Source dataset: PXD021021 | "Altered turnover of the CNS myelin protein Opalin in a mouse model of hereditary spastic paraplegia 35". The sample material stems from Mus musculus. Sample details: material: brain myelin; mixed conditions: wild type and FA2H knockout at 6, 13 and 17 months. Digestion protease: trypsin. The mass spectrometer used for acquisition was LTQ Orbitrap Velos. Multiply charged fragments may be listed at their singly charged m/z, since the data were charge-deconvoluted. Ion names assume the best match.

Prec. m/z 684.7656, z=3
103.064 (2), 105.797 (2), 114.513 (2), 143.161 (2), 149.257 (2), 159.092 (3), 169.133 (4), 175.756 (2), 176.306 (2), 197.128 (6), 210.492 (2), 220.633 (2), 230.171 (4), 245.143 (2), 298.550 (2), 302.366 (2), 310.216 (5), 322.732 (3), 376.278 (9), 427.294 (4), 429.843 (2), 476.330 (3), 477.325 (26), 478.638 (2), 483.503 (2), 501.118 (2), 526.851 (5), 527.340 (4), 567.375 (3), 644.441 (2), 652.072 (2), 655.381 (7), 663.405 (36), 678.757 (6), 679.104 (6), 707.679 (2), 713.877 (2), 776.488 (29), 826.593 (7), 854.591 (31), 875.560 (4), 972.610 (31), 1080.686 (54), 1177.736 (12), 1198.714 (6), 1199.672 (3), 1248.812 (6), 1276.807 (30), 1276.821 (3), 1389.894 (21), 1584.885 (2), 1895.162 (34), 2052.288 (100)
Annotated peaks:
y1 +K(+229.16) 376.278
y2 +T 477.325
y3 +W 663.405
y4 +L 776.488
y5 +V 875.560
y6 +P 972.610
y8 +PE 1198.714
b2(2+) +(+229.16)-GK(+229.16) 322.732
b4 +PL 854.591
b5(2+) +P 476.330
b6 +E 1080.686
b7 +P 1177.736
b8 +V 1276.807
b9 +L 1389.894
a4 826.593
a8 1248.812
p 2052.288
internal-PV-CO 169.133
internal-PV 197.128
internal-PVL 310.216
Imm-W 159.092
cleaved tag 230.171
Candidate sequences: {"(+229.16)-GK(+229.16)PLPEPVLWTK(+229.16)": "near certain, 99%"}
Chemical formula: C90[13C]12H165N18[15N]3O22 | Calculated mass: 2051.2752 Da | Error: -0.1 ppm | Protein match: Cell adhesion molecule 2 (Cadm2, Q8BLQ9) | Position in protein: 252-263 | Neutral mass: 2051.275 Da | Order not shown by the fragments: G1-K2, P3-L4